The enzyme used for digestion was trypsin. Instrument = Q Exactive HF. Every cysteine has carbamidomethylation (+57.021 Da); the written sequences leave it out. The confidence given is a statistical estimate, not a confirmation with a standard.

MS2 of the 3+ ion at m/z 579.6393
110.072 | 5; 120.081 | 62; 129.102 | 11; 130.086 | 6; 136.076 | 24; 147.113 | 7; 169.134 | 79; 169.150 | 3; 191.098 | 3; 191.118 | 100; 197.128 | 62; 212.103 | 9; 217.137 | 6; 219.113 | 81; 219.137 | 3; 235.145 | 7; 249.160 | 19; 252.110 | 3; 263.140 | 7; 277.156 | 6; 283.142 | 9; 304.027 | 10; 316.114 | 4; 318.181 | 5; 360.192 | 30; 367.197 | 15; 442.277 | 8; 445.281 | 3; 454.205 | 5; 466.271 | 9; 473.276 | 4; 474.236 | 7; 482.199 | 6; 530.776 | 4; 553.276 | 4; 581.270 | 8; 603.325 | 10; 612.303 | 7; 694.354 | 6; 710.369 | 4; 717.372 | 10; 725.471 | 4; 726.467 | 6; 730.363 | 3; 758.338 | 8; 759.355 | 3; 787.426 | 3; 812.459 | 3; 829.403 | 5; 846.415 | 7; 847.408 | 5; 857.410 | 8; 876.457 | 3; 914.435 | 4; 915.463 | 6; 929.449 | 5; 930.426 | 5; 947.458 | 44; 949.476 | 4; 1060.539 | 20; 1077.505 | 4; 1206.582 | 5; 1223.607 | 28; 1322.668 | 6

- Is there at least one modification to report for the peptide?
  No, none.

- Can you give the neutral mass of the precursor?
  1735.896 Da, i.e. (m/z − 1.00728) × 3.

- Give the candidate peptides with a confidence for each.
  AFVPVYITENHVGYK (99%)

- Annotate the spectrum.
  110.072,imm(H)
120.081,imm(F)
129.102,y1-H2O
130.086,y1-NH3
136.076,imm(Y)
147.113,y1
169.134,int(VP-CO)
191.118,a2
197.128,int(VP)
219.113,b2
235.145,int(VY-CO)
249.160,int(YI-CO)
252.110,int(NH)
263.140,int(VY)
277.156,int(YI)
318.181,b3
360.192,int(PVY)
367.197,y3
466.271,y4
473.276,int(PVYI)
474.236,y8++
482.199,int(TENH)
530.776,y9++
603.325,y5
612.303,y10++
710.369,y12++
717.372,y6
846.415,y7
929.449,y8-H2O
930.426,y8-NH3
947.458,y8
1060.539,y9
1206.582,y10-NH3
1223.607,y10
1322.668,y11

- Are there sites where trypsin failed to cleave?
  No missed sites.

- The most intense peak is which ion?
  The peak at m/z 191.118 comes from a2, that is, the first 2 residues (AF), charge 1+, minus CO.

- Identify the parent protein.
  Small ribosomal subunit protein uS19 (rpsS, A0AAI8MMW0), residues 56 to 70.